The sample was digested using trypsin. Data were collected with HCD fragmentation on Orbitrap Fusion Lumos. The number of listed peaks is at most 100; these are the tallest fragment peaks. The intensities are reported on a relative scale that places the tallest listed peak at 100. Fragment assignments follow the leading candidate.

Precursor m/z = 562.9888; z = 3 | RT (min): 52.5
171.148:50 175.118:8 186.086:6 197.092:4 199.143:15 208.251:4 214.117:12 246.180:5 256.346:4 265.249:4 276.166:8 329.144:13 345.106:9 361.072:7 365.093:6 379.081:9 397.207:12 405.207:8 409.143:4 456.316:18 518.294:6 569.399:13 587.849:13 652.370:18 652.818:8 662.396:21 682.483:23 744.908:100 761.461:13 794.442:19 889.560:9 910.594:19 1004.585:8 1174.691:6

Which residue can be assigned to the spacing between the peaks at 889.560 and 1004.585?
A gap of 115.025 fits aspartate (D), residue mass 115.027.

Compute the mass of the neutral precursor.
1685.945 Da, i.e. (m/z − 1.00728) × 3.

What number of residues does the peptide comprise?
It has 15 residues.

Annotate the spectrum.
{"y1": 175.118, "y5": 662.396, "y6": 761.461, "y7": 889.560, "y8": 1004.585, "y10": 1174.691, "y10++": 587.849, "y11++": 652.370, "y13++": 744.908, "y14++": 794.442, "b2": 199.143, "a2": 171.148, "GQ internal": 186.086}

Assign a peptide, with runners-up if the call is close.
VVGQEGLDKVFQVLR - 99%